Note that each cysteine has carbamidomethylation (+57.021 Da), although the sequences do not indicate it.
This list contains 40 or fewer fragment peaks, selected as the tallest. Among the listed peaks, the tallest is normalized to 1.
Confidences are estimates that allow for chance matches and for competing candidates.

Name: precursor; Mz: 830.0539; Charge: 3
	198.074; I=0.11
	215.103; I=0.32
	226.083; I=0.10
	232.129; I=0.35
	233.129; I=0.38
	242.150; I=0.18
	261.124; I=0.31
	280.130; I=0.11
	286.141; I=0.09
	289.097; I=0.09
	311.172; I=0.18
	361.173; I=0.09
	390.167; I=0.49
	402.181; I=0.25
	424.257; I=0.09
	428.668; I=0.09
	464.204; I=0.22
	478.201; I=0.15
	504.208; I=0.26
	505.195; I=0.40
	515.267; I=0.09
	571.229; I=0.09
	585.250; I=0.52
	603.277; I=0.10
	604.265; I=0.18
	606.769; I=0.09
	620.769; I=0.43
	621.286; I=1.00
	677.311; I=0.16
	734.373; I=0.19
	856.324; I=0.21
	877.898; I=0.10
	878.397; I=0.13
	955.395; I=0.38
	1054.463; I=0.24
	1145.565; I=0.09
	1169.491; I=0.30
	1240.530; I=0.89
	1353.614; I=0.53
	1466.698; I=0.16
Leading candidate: SDIEHNCVVDAILQCLPYENV
Confidence: confident, 99%
Next best: n/a
Molecular formula: C106H166N28O37S2; Precursor mass error: -0.5 ppm; Bonds covered: 11 of 20; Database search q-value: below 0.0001; Neutral mass: 2487.140 Da; Order not shown by the fragments: S1-C7, Q14-C15, P17-Y18, N20-V21
Fragment ions:
* 232.129 = y2
* 361.173 = y3
* 621.286 = y5
* 734.373 = y6
* 856.324 = b7
* 428.668 = b7²⁺
* 955.395 = b8
* 478.201 = b8²⁺
* 1054.463 = b9
* 1169.491 = b10
* 585.250 = b10²⁺
* 1240.530 = b11
* 620.769 = b11²⁺
* 1353.614 = b12
* 677.311 = b12²⁺
* 1466.698 = b13
* 877.898 = b15²⁺
* 215.103 = y2-NH3
* 603.277 = y5-H2O
* 604.265 = y5-NH3
* 233.129 = int PY-CO
* 242.150 = int LQ
* 261.124 = int PY
* 286.141 = int VDA
* 289.097 = int QC
* 390.167 = int PYE
* 402.181 = int LQC
* 504.208 = int PYEN
* 515.267 = int ILQC
* 878.397 = b15²⁺ iso1

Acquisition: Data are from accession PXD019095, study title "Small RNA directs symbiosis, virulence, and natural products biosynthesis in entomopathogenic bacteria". Sample origin: Photorhabdus laumondii. Digestion: trypsin. The data come from Q Exactive.